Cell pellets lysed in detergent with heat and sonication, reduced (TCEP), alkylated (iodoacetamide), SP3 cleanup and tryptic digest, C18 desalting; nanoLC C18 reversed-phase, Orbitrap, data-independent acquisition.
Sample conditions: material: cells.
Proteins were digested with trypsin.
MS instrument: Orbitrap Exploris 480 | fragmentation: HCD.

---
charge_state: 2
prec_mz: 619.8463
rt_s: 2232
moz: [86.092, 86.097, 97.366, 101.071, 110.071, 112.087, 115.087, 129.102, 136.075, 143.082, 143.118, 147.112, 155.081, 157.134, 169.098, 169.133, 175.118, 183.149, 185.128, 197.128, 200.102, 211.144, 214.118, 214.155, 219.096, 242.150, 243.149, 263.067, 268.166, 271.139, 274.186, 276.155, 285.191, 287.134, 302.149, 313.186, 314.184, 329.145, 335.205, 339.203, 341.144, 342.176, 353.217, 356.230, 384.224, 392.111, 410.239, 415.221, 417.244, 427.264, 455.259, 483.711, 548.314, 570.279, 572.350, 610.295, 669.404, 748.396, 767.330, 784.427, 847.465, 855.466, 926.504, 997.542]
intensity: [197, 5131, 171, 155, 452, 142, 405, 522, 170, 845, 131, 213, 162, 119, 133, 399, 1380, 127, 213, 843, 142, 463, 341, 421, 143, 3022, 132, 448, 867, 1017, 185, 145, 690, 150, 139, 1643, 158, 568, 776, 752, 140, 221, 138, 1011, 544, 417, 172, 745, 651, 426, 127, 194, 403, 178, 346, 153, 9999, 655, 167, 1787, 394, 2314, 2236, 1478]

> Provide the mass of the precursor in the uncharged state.
Computed: 1237.678 Da. Method: (m/z − 1.00728) × 2.

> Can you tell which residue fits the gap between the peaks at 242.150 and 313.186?
Observed 71.036, residue mass 71.037, matched to alanine (A).

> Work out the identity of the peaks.
ion	m/z
y1+ +R	175.118
y2+ +V	274.186
y6+	572.350
y7+ +P	669.404
y7++	335.205
y8+ +D	784.427
y9+ +A	855.466
y10+ +A	926.504
y11+ +A	997.542
b3+ +AGI	242.150
b4+ +A	313.186
b5+ +A	384.224
b6+ +A	455.259
y3-NH3+	356.230
y4-NH3+	427.264
a2+	101.071
a3+	214.155
a4+	285.191
internal AA-CO	115.087
internal AA	143.082
internal PG	155.081
internal IA-CO	157.134
internal IA	185.128
internal GAA	200.102
internal AAA	214.118
internal AAAD	329.145
internal ADPG	341.144
L/I immonium	86.097
R-NH3 immonium	112.087

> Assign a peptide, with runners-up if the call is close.
1. AGIAAADPGAAVVR, probability 99%

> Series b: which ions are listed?
b3, b4, b5 and b6.

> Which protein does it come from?
Hydroxypyruvate reductase (Pden_2195, A1B443), residues 13 to 26.

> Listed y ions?
y1, y2, y6, y7, y8, y9, y10 and y11.